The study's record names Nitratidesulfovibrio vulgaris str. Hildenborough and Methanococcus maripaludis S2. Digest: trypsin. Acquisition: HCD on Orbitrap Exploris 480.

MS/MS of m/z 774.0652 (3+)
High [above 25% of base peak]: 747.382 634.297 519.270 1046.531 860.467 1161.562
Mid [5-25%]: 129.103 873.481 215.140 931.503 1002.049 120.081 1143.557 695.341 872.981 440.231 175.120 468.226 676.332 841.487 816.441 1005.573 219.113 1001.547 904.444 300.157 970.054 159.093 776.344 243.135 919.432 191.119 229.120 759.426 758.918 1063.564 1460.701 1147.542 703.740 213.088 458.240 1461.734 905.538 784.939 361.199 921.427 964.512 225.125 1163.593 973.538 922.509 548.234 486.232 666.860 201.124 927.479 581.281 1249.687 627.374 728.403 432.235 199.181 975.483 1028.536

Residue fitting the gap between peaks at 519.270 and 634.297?
The difference is 115.027, which corresponds to aspartate (D), residue mass 115.027.

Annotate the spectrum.
  175.120 y1+
  361.199 y2+
  432.235 y3+
  519.270 y4+
  634.297 y5+
  747.382 y6+
  860.467 y7+
  931.503 y8+
  243.135 b2+
  300.157 b3+
  486.232 b4+
  1046.531 b9+
  1161.562 b10+
  581.281 b10++
  695.341 b12++
  1460.701 b13+
  225.125 b2-H2O+
  468.226 b4-H2O+
  927.479 b8-H2O+
  1143.557 b10-H2O+
  215.140 a2+
  458.240 a4+
  201.124 int(DI-CO)
  229.120 int(DI)
  548.234 int(PSFTD)
  120.081 immonium F
  159.093 immonium W

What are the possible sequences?
ELGWKPSFTDIDAIIDSAWR
Match probability: 99%

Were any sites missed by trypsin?
No missed sites.